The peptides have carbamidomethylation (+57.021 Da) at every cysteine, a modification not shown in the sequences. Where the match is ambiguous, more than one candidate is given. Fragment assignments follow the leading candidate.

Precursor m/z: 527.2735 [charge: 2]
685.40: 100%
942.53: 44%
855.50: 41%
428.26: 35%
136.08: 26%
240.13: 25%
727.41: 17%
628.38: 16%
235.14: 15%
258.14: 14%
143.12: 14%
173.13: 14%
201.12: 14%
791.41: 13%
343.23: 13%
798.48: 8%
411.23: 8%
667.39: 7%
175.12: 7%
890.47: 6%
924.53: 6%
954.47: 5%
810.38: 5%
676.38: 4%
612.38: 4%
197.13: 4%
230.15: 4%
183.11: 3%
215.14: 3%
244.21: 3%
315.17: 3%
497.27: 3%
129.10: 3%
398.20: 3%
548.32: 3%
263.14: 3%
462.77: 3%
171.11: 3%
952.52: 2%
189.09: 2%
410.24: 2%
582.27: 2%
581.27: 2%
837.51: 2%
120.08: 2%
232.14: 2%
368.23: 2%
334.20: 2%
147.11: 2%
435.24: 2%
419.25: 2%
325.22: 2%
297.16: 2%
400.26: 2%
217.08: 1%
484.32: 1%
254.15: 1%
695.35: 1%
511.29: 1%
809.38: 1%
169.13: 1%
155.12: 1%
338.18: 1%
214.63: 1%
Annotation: 175.12 [y(1) +R], 435.24 [y(3) +M(+15.99)I], 548.32 [y(4) +L], 676.38 [y(5) +Q], 791.41 [y(6) +D], 954.47 [y(7) +Y], 263.14 [b(2) +VY], 484.32 [y(4)-CH4SO], 612.38 [y(5)-CH4SO], 727.41 [y(6)-CH4SO], 890.47 [y(7)-CH4SO], 235.14 [a(2)], 136.08 [imm(Y)]
Sequence: VYDQLM(+15.99)IR, 90%
PTMs: oxidation on M6
Molecular formula: C46H76N12O14S
Monoisotopic mass: 1052.5325 Da
Mass error: -0.0 ppm
Intensity explained: 19%
Bonds covered: 6 of 7
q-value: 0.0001
Observed mass: 1052.532 Da

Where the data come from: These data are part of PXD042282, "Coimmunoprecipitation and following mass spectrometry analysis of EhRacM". The sample was sourced from Entamoeba histolytica HM-1:IMSS. Conditions of this sample: strain: HM-1:IMSS; material: trophozoites; genotype: empty vector (pEhEx-HA mock); treatment: DSP crosslinking; medium: BIS medium; extract: anti-HA co-immunoprecipitation eluate. Digest: trypsin. What were the spectra measured on? Orbitrap Fusion Lumos.